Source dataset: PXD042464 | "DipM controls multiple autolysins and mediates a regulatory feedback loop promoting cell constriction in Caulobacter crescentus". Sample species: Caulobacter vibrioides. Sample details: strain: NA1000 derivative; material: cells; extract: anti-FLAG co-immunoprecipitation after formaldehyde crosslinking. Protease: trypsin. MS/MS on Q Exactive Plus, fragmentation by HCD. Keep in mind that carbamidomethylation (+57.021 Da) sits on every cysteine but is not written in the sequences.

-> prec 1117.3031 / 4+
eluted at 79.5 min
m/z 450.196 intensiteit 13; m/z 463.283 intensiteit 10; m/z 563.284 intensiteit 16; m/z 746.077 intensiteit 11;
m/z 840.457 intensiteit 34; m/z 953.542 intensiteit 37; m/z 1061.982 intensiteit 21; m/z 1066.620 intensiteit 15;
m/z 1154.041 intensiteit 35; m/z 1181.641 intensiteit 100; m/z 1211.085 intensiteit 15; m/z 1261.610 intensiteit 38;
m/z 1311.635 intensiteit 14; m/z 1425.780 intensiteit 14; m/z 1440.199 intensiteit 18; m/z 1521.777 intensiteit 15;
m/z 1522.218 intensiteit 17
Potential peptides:
#1 LRPDLSSAIIDPFYQQTTLALFCDVVNPDTGTPYNRDPR (60%)
Measured neutral mass: 4465.183 Da
Fragment assignments: 1061.98 -> y(18)^2, 1154.04 -> y(20)^2, 1311.64 -> y(23)^2, 840.46 -> b(8), 953.54 -> b(9), 1066.62 -> b(10), 1181.64 -> b(11), 1425.78 -> b(13)